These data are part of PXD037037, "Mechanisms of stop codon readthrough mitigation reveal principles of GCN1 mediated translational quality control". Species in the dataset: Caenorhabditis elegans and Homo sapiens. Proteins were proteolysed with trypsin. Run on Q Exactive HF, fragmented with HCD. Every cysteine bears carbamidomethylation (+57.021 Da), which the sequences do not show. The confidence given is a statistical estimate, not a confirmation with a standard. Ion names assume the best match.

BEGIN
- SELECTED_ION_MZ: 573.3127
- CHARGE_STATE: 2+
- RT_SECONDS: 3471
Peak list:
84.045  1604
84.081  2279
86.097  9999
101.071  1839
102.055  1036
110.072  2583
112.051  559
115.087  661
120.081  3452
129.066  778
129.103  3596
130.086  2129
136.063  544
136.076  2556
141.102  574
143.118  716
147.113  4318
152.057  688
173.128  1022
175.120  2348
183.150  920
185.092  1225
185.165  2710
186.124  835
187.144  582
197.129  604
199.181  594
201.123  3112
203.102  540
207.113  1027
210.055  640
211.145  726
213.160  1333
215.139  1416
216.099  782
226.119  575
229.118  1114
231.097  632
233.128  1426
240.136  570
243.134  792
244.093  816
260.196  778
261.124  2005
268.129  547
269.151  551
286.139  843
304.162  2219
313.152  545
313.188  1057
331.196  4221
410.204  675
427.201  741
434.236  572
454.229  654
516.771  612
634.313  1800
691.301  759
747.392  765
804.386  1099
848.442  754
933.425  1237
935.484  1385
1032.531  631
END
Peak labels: Imm-E-H2O 84.045; Imm-L/I 86.097; Imm-E 102.055; y1 175.120; a2 183.150; b2 211.145; internal-PST-H2O 268.129; internal-PST 286.139; y4 434.236; y10++ 516.771; y6 634.313; y7 747.392; y8 848.442; y9 935.484; y10 1032.531
Candidates:
1. LPSTIAETASR | confident
Chemical formula: C48H84N14O18; Intensity explained: 27%; Backbone bonds with an ion: 7 of 10; Source protein: Putative transporter B0252.3 (B0252.3, Q10917); Position in protein: 461-471; Species: Caenorhabditis elegans; Neutral mass: 1144.611 Da